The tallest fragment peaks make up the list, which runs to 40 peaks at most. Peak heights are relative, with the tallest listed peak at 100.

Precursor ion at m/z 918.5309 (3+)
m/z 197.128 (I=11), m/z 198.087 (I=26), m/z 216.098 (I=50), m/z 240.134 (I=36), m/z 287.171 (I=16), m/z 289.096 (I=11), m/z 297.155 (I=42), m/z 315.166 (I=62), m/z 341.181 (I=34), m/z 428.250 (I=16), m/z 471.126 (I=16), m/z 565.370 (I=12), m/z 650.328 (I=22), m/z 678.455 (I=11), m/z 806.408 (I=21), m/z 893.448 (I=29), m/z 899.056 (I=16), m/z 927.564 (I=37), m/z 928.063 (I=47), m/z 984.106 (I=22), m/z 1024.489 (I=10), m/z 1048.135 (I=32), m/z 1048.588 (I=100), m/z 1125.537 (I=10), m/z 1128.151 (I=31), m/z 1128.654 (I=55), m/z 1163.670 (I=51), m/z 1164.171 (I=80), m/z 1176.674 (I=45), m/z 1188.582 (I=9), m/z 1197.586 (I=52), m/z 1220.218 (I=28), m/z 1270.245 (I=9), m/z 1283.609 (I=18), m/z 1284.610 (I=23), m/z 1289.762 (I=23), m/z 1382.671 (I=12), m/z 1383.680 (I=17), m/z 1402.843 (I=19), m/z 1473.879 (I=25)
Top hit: NTVIAC[+57.0215]GALGPLLALIKPSTSIQFLR - 99%
Matched intensity: 70% | Bond coverage: 13 of 25 | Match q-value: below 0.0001 | Protein: Importin subunit alpha (NEMVEDRAFT_v1g195115, A7T055) | Species: Nematostella vectensis | Precursor neutral mass: 2752.571 Da | Residues the ladder does not order: N1-T2, G7-A8, P11-L13, P18-R26
Annotated peaks: 1048.588: y9; 1164.171: y22^2+i; 315.166: b3; 1128.654: y21^2+i; 1163.670: y22^2; 216.098: b2; 928.063: y17^2+i; 1176.674: y10; 297.155: b3-18; 927.564: y17^2; 1048.135: y20^2; 1128.151: y21^2; 1220.218: y23^2; 198.087: b2-18; 1473.879: y13; 1289.762: y11; 984.106: y18^2; 1402.843: y12; 287.171: a3; 899.056: y16^2; 428.250: b4; 289.096: AC[+57.0215]G internal

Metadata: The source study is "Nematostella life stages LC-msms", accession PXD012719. organism=Nematostella vectensis. Digestion protease: trypsin. Spectra were acquired by HCD fragmentation; the instrument was Q Exactive.